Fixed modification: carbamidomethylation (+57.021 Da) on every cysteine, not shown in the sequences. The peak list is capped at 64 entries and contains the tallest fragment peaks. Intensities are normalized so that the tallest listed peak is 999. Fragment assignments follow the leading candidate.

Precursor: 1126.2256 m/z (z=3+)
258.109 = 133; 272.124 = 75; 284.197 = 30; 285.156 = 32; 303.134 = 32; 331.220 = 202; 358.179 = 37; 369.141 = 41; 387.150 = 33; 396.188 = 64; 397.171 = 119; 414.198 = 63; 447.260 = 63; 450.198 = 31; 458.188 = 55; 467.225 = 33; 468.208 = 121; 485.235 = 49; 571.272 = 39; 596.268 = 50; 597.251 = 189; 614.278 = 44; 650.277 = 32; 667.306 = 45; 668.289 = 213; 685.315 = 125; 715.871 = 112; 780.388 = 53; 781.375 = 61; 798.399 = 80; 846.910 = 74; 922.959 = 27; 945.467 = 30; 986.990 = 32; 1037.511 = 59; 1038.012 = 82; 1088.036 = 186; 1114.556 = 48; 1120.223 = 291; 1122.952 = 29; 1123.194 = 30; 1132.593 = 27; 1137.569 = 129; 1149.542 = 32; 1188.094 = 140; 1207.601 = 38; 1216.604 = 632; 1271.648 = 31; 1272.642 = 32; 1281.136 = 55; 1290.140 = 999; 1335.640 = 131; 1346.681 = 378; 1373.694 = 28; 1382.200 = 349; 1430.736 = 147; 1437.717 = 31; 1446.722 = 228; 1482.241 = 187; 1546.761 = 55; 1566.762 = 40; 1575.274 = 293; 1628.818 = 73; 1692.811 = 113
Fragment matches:
- 331.220: y2 +RR
- 1430.736: y13
- 715.871: y13++
- 922.959: y17++
- 986.990: y18++ +Q
- 1037.511: y19++ +T
- 1088.036: y20++ +T
- 1137.569: y21++ +V
- 1188.094: y22++ +T
- 1216.604: y23++ +G
- 1290.140: y24++ +F
- 1346.681: y25++ +I
- 1382.200: y26++ +A
- 1446.722: y27++ +E
- 1482.241: y28++ +A
- 1546.761: y29++ +E
- 1575.274: y30++ +G
- 285.156: b3 +QVG
- 414.198: b4 +E
- 485.235: b5 +A
- 614.278: b6 +E
- 685.315: b7 +A
- 798.399: b8 +I
- 945.467: b9 +F
- 1114.556: y10-NH3
- 1207.601: y23-H2O++
- 1281.136: y24-H2O++
- 1373.694: y26-NH3++
- 1437.717: y27-H2O++
- 1566.762: y30-NH3++
- 396.188: b4-H2O
- 397.171: b4-NH3
- 467.225: b5-H2O
- 468.208: b5-NH3
- 596.268: b6-H2O
- 597.251: b6-NH3
- 667.306: b7-H2O
- 668.289: b7-NH3
- 780.388: b8-H2O
- 781.375: b8-NH3
- 1120.223: precursor-H2O+++
- 258.109: internal-QE
- 272.124: internal-AEA
- 387.150: internal-GEAE
- 1038.012: y19++ iso1
Peptide candidates: {"QVGEAEAIFGTVTTQEVADAVEAATNQSLDRR": "confident"}
PTMs: none; Elemental formula: C141H230N42O54; Calculated monoisotopic mass: 3375.6543 Da; Precursor error: +0.2 ppm; Share of listed intensity explained: 87%; Cleavages seen: 16 of 31; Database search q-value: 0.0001; Organism: Synechocystis sp.; Residues the ladder does not order: Q1-V2, E16-D19, A20-D30

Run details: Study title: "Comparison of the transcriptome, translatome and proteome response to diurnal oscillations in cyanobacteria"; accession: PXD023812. Taxonomy: Synechocystis sp. PCC 6803 substr. GT-I. Sample conditions: strain: PCC 6803 substrain GT-I; material: cells; medium: BG-11; setting: turbidostat photobioreactor, artificial day-night light regime, 7% CO2. The peptides result from digestion with trypsin. MS/MS on Q Exactive HF, fragmentation by HCD.